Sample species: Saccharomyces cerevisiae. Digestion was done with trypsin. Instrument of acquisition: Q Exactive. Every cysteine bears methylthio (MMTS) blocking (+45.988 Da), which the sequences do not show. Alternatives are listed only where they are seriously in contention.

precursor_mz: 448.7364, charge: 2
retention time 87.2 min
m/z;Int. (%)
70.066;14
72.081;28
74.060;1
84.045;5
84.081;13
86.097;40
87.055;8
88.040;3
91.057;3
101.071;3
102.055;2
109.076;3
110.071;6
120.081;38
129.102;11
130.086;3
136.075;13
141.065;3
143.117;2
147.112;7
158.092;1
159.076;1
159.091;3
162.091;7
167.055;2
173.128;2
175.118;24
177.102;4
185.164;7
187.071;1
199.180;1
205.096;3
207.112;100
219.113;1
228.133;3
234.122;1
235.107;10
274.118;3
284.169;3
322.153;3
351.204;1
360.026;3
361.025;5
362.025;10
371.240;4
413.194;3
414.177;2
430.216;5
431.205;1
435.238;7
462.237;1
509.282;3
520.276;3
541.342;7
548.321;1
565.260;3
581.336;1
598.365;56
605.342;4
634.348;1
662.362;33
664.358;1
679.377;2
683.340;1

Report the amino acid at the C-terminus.
The residue is arginine (R).

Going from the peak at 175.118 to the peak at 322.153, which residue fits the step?
They sit 147.035 apart, and that matches methionine (M) with oxidation (residue mass 147.035).

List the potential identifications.
SFGGLLM(ox)R, high

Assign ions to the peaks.
175.118: y_1
322.153: y_2
435.238: y_3
548.321: y_4
605.342: y_5
662.362: y_6
235.107: b_2
462.237: b_5
158.092: y_1-NH3
371.240: y_3-CH4SO
541.342: y_5-CH4SO
598.365: y_6-CH4SO
274.118: b_3-H2O
207.112: a_2
177.102: internal-FG-CO
205.096: internal-FG
228.133: internal-GGL
86.097: imm(L/I)
120.081: imm(F)

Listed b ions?
b2 and b5.

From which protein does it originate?
DNA-directed RNA polymerases I, II, and III subunit RPABC3 (RPB8, P20436), residues 117 to 124.

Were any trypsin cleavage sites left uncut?
Zero missed sites.